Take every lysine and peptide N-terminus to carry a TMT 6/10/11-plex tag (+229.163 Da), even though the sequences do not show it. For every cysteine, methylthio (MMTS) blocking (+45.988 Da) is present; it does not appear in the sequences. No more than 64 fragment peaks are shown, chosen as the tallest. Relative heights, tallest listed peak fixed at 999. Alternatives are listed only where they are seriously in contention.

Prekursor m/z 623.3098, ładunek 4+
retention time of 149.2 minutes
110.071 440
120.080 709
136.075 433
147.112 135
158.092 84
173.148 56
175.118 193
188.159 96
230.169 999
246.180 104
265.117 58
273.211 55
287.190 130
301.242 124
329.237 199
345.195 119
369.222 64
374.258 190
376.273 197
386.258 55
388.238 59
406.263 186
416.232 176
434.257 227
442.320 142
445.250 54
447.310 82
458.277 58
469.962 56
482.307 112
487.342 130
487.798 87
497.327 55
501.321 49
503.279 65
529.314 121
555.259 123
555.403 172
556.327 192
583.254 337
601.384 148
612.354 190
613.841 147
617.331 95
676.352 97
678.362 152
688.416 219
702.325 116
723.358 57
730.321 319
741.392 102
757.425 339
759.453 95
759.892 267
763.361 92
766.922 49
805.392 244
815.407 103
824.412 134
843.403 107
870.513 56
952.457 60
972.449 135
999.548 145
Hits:
1. GFCFLEYEDHKTAAQAR: secure, 99%
Modifications: only the fixed ones; Formula: C105[13C]8H170N26[15N]2O31S2; Calculated monoisotopic mass: 2489.2237 Da; Precursor error: -5.5 ppm; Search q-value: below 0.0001; Measured neutral mass: 2489.210 Da
Peak annotations: 230.17 = tag ion; 120.08 = immonium F; 110.07 = immonium H; 136.08 = immonium Y; 583.25 = b3; 730.32 = b4; 759.89 = y11++; 434.26 = b2; 175.12 = y1; 556.33 = y8++; 406.26 = a2; 678.36 = y10++; 601.38 = int KTAA; 613.84 = y9++; 972.45 = b6; 824.41 = y12++; 287.19 = b1; 555.26 = a3; 702.33 = a4; 843.40 = b5; 815.41 = y12-H2O++; 617.33 = y6; 487.80 = y7++; 158.09 = y1-NH3; 445.25 = y4

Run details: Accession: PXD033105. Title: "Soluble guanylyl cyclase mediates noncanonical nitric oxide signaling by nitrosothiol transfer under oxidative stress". Species in the dataset: Mus musculus and Rattus norvegicus. Proteins were subjected to digestion with trypsin. Data were collected on Q Exactive HF.